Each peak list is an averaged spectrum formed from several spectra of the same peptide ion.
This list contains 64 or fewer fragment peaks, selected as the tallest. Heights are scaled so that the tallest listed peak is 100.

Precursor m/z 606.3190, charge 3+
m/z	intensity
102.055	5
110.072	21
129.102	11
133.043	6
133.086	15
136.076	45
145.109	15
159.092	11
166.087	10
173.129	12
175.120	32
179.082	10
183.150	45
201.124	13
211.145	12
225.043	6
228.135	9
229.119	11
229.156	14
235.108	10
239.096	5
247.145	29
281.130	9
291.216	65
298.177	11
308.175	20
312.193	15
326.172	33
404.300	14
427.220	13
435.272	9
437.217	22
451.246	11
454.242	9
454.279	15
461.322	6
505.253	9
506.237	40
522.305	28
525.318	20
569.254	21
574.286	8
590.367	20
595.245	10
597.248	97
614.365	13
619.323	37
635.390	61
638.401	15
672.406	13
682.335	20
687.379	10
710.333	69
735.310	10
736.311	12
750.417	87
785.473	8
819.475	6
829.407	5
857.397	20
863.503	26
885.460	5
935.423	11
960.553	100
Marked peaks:
  175.120 y_1
  435.272 y_3
  522.305 y_4
  635.390 y_5
  750.417 y_6
  863.503 y_7
  960.553 y_8
  308.175 b_1
  437.217 b_2
  597.248 b_3
  710.333 b_4
  857.397 b_5
  569.254 a_3
  682.335 a_4
  829.407 a_5
  173.129 LS-CO internal
  183.150 PI-CO internal
  201.124 LS internal
  211.145 PI internal
  229.119 ID internal
  235.108 SF internal
  326.172 PID internal
  102.055 immonium E
  133.043 immonium C(cam)
  136.076 immonium Y
  145.109 whole tag
ID: [iTRAQ4plex]-YEC[Carbamidomethyl]LFPIDLSFLR
Est. probability: 0.99
Modified residues: an iTRAQ 4-plex tag on the N-terminus and carbamidomethylation on C3 | Bonds covered: 11 of 12 | Order taken from the database: F11-L12

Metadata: Sample species: Plasmodium falciparum. Precursors were fragmented using HCD.